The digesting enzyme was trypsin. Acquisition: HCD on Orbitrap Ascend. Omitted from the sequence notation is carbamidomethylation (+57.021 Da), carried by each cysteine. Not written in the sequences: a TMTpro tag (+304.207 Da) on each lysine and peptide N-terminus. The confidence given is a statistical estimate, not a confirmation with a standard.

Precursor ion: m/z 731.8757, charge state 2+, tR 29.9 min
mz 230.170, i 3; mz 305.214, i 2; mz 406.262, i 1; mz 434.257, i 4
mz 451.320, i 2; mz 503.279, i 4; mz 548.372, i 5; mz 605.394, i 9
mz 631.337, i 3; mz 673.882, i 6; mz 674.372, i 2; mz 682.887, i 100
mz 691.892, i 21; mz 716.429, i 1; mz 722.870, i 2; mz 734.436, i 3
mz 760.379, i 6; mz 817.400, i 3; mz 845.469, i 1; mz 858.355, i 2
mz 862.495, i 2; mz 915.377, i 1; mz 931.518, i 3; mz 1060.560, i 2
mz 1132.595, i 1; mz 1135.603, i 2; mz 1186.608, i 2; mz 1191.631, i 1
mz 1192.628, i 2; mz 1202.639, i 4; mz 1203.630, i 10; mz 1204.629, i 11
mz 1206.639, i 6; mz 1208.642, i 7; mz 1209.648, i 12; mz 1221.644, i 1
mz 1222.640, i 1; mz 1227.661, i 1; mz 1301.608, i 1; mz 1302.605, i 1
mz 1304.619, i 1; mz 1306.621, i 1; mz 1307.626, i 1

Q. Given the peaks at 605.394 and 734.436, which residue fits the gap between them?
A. A gap of 129.042 fits glutamate (E), residue mass 129.043.

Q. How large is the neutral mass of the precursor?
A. It is 1461.737 Da, since (m/z − 1.00728) × 2 gives that value.

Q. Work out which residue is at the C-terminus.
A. Lysine (K)

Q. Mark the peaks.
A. y1 +K 451.320; y2 +P 548.372; y3 +G 605.394; y4 +E 734.436; y5 +Q 862.495; b1 +E 434.257; b4 +S(ph)QE 858.355; b5 +G 915.377; y4-H2O 716.429; y5-NH3 845.469; y6-H3PO4 931.518; b2-H3PO4 503.279; b3-H3PO4 631.337; b4-H3PO4 760.379; b5-H3PO4 817.400; a1 406.262; parent-H3PO4(2+) 682.887; parent-H2O(2+) 722.870; intact tag 305.214

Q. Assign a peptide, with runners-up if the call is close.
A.
1) ES(ph)QEGPK [high, 99%]